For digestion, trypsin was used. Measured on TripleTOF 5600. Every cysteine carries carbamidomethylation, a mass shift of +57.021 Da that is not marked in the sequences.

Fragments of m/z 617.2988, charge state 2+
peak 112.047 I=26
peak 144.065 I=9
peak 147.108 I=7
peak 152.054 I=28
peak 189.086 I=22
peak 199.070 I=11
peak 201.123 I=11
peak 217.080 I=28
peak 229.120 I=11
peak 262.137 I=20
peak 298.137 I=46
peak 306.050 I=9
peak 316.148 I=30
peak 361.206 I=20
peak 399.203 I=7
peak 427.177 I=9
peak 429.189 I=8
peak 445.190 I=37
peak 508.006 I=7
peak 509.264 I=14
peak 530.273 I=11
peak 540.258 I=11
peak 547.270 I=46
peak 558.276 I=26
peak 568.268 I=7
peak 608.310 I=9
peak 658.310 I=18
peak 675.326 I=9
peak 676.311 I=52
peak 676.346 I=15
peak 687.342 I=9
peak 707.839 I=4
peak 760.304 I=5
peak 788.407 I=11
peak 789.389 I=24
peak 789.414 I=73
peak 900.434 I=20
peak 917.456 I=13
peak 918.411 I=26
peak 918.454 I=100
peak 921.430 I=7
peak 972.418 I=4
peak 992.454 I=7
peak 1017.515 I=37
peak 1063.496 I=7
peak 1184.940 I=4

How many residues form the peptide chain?
11 residues in total.

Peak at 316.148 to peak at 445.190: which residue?
The spacing of 129.042 matches glutamate (E), whose residue mass is 129.043.

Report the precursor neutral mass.
1232.583 Da, obtained as 2 × (m/z − 1.00728).

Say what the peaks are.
{"189.086": "a2", "199.070": "b2-H2O", "201.123": "int TV", "217.080": "b2", "262.137": "y2", "298.137": "b3-H2O", "316.148": "b3", "361.206": "y3", "427.177": "b4-H2O", "445.190": "b4", "509.264": "y9²⁺", "540.258": "b5-H2O", "547.270": "y5", "558.276": "b5", "658.310": "y6-H2O", "676.311": "y6", "789.389": "y7", "900.434": "y8-H2O", "1017.515": "y9"}

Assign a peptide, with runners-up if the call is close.
DTVEIQ(+0.98)GEVDK, 0.98

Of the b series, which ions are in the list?
b2, b3, b4 and b5.

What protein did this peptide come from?
Protein YgiW (ygiW, P0ADU6), residues 103 to 113.